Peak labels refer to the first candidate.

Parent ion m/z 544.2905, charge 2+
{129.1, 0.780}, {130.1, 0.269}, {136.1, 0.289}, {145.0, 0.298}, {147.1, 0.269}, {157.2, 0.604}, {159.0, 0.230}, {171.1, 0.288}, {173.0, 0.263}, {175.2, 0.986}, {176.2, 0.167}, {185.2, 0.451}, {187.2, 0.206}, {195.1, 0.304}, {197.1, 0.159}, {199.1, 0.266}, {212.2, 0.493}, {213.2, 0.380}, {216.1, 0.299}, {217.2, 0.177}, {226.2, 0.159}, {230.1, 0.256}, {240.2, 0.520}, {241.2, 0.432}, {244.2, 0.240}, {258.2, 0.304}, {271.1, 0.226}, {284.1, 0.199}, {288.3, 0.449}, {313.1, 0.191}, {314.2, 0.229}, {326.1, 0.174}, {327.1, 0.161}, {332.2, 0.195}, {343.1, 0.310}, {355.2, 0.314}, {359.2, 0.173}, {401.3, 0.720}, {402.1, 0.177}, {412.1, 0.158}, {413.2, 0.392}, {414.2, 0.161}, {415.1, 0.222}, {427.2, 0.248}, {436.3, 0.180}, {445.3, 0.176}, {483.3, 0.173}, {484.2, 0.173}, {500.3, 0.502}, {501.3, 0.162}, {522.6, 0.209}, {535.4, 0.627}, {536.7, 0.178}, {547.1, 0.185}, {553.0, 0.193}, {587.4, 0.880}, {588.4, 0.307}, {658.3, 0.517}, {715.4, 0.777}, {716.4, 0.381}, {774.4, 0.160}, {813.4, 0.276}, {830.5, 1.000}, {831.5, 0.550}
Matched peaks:
129.1 y1-H2O
401.3 b4
535.4 prec-H2O²⁺
831.5 y7
240.2 b2-NH3
658.3 b6
147.1 y1
314.2 b3
402.1 b4 13C
774.4 y6
Best match: QQGSEQLK[+42.0106]K [leaning]; else QDKSEKPQK [doubtful]; else QQGSEQLKK[+42.0106] [doubtful]
Measured neutral mass: 1086.566 Da

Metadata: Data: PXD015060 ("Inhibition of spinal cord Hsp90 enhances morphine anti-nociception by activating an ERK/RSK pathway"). Organism: Mus musculus. Recorded for this sample: material: spinal cord lysate; extract: SDS-PAGE gel slice, in-gel trypsin digest. The experiment used Orbitrap Fusion Lumos as its mass spectrometer. Fragment masses are of low resolution, good to about 0.5 m/z.